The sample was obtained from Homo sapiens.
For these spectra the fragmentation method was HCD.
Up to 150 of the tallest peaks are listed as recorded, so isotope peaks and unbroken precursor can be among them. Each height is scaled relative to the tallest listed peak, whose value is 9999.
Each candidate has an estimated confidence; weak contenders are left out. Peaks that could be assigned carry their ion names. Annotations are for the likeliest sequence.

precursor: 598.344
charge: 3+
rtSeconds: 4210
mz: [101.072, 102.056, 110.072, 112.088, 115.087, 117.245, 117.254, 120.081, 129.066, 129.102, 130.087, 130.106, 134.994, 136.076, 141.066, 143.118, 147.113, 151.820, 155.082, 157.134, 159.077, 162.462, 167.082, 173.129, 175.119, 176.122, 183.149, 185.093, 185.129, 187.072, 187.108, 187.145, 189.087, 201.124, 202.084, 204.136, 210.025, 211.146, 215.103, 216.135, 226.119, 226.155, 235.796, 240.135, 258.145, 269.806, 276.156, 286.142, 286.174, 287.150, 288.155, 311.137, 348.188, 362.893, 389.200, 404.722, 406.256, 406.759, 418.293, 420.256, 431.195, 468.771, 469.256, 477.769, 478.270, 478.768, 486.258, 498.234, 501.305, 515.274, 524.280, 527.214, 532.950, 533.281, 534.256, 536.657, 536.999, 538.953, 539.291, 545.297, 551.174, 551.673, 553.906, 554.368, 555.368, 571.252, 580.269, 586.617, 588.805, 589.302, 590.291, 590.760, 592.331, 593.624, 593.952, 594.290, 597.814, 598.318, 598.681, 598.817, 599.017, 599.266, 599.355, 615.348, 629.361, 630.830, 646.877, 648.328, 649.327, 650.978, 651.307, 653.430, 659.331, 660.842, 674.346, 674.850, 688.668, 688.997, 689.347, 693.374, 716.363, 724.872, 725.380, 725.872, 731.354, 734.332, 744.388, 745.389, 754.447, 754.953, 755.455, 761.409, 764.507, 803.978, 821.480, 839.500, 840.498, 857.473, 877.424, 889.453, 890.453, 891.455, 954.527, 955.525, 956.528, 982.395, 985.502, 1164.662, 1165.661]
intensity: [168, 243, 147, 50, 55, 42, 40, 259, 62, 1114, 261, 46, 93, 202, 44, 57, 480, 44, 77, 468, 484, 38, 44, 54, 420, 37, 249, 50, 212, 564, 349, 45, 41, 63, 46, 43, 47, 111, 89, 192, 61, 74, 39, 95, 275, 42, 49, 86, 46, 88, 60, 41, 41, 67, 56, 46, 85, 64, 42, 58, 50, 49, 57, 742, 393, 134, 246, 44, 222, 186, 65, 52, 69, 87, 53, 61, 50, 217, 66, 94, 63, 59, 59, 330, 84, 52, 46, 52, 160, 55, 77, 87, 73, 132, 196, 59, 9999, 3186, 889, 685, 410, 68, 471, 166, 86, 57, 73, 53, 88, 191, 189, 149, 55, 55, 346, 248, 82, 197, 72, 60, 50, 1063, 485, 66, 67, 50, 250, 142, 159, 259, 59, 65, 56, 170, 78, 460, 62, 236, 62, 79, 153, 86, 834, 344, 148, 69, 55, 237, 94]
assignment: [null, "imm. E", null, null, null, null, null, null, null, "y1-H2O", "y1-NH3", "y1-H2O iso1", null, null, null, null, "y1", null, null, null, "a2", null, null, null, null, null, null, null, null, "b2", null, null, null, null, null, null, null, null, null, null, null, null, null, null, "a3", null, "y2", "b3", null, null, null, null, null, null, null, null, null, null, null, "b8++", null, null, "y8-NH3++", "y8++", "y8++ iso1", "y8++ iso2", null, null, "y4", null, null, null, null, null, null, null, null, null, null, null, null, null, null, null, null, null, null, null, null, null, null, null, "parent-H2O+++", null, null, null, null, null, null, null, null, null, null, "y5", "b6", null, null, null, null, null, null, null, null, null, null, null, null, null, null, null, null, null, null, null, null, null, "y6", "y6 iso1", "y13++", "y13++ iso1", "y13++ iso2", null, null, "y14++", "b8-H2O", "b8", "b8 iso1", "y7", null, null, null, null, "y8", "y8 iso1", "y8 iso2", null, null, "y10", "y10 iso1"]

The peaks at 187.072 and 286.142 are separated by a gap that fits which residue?
The spacing comes out at 99.070. That corresponds to valine (V), residue mass 99.068.

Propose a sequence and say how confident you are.
DAVSKKPIPLENPKEK (confidence 0.99)